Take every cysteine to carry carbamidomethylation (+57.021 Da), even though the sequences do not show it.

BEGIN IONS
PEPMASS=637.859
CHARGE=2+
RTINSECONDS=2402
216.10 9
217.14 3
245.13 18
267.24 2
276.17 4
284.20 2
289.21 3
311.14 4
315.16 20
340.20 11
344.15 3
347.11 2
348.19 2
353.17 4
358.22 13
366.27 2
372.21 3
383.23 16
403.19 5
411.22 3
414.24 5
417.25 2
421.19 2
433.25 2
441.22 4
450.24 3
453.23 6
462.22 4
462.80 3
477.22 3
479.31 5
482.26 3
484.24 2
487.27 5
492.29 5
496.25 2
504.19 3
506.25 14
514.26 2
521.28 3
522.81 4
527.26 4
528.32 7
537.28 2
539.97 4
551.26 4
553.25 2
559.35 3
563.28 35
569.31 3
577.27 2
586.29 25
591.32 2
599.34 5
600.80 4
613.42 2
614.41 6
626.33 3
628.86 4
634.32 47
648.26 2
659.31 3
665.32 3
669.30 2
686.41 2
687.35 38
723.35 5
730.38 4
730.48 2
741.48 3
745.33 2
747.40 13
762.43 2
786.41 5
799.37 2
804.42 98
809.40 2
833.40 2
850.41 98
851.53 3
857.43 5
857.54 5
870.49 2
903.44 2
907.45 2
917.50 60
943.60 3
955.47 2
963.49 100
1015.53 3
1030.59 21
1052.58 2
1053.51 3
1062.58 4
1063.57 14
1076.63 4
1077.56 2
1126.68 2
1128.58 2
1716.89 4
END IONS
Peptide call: MLIIGIAGGTGSGK
Confidence in the match: high
Mods: none; Formula: C55H99N15O17S; Matched intensity: 39%; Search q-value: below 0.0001; Neutral mass: 1273.703 Da
Fragment matches:
348.19 → y4+
506.25 → y6+
563.28 → y7+
634.32 → y8+
747.40 → y9+
804.42 → y10+
917.50 → y11+
1030.59 → y12+
245.13 → b2+
358.22 → b3+
528.32 → b5+
730.38 → y9-NH3+
786.41 → y10-H2O+
217.14 → a2+
628.86 → precursor-H2O++
216.10 → internal GGT

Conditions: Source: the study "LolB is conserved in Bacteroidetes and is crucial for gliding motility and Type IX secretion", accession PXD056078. Source species: Flavobacterium johnsoniae. Enzymatic digestion was performed using trypsin. Source instrument: timsTOF Pro.